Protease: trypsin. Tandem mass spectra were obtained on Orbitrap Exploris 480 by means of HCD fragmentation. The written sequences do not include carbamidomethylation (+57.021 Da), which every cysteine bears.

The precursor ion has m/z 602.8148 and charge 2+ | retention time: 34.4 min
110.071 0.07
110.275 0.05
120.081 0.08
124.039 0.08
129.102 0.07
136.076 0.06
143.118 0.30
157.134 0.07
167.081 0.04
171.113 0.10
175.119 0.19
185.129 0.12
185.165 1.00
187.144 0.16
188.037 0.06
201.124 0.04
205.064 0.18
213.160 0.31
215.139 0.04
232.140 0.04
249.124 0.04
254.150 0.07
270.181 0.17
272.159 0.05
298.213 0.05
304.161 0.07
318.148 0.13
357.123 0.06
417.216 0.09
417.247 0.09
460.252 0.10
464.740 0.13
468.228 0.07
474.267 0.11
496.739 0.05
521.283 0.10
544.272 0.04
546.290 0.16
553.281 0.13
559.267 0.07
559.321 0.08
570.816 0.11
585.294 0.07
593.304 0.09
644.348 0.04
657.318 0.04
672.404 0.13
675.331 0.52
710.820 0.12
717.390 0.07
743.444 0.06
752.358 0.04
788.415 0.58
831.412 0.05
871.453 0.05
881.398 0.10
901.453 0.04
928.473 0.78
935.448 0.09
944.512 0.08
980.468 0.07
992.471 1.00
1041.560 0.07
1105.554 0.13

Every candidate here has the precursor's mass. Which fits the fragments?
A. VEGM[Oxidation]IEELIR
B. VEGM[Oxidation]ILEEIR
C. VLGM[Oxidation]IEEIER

Candidate C, VLGM[Oxidation]IEEIER.

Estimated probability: 99%
Interpreted peaks:
- internal-LG-CO, 143.12
- internal-LG, 171.11
- y1, 175.12
- a2, 185.17
- internal-GM[Oxidation], 205.06
- b2, 213.16
- b3, 270.18
- y2, 304.16
- internal-LGM[Oxidation], 318.15
- b4, 417.22
- y3, 417.25
- y8-CH4SO²⁺, 464.74
- y7²⁺, 468.23
- y8²⁺, 496.74
- y9-CH4SO²⁺, 521.28
- y9-H2O²⁺, 544.27
- y4, 546.29
- y9²⁺, 553.28
- precursor-CH4SO²⁺, 570.82
- y5-H2O, 657.32
- y5, 675.33
- y6, 788.42
- y7-CH4SO, 871.45
- y8-CH4SO, 928.47
- y7, 935.45
- y8, 992.47
- y9-CH4SO, 1041.56
- y9, 1105.55